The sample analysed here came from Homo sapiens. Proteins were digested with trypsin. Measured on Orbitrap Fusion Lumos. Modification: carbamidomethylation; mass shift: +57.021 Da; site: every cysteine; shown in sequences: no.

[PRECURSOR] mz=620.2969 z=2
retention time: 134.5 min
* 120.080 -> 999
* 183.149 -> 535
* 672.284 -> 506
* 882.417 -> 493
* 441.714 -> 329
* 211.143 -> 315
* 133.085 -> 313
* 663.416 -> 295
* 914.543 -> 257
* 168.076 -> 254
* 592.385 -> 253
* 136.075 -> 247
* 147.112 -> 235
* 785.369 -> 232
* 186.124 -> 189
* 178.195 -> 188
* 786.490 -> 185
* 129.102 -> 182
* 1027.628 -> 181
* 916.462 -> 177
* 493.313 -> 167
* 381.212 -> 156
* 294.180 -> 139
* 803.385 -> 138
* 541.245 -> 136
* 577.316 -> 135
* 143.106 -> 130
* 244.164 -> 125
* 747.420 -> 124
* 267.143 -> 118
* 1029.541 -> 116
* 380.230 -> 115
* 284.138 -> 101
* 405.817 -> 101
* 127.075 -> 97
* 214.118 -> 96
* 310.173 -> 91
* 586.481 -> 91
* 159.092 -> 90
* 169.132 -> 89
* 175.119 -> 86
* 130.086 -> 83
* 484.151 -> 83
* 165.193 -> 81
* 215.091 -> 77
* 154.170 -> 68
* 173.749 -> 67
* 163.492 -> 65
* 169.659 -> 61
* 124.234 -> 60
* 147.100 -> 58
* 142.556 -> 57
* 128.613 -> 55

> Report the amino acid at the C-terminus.
Lysine, i.e. K.

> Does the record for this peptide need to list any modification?
Yes. The peptide carries the following: cyclisation to pyroglutamate on the N-terminus.

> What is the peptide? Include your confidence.
  [Gln->pyro-Glu]-QVFPIMCAYK (firm, 99%)

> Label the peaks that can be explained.
imm. F = 120.080, y1-H2O = 129.102, y1-NH3 = 130.086, imm. Y = 136.075, y1 = 147.112, y2 = 310.173, y3 = 381.212, y7++ = 441.714, y4 = 541.245, y5 = 672.284, y6 = 785.369, y7 = 882.417

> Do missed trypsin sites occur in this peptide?
No missed cleavages.